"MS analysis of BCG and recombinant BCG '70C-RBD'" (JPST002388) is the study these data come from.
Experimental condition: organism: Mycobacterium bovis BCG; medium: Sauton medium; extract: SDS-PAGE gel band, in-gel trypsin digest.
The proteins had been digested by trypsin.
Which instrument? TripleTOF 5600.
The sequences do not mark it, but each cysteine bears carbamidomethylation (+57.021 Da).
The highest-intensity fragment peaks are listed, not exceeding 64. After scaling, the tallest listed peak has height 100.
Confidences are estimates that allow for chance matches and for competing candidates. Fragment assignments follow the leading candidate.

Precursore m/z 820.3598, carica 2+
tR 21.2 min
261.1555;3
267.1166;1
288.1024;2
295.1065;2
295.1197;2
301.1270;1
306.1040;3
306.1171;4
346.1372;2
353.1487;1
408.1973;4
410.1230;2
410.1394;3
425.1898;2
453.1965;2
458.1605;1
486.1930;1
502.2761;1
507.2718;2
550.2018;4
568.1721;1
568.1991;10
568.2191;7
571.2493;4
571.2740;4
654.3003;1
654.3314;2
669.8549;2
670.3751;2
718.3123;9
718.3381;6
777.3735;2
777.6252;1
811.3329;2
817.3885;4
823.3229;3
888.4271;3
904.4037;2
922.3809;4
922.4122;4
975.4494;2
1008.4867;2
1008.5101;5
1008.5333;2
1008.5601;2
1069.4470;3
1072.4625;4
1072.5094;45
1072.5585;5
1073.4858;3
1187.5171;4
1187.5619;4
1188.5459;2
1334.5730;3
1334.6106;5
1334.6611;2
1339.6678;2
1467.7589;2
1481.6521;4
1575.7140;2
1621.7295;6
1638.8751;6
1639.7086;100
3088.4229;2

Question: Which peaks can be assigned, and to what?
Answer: y2 261.16; y3 408.20; y4 571.25; y5 718.31; y6 817.39; y7 888.43; y8 975.45; y9 1072.51; y10 1187.56; y11 1334.61; y12 1481.65; b3 306.12; b5 568.20; b8 823.32; b9 922.41; b10 1069.45; y9-64 1008.51; b3-18 288.10; b5-18 550.20; b9-18 904.40; p 1639.71; int M[Oxidation]FD 410.14

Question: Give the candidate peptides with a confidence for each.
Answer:
1) GTM[Oxidation]FDPSAVFYM[Oxidation]NK (99%)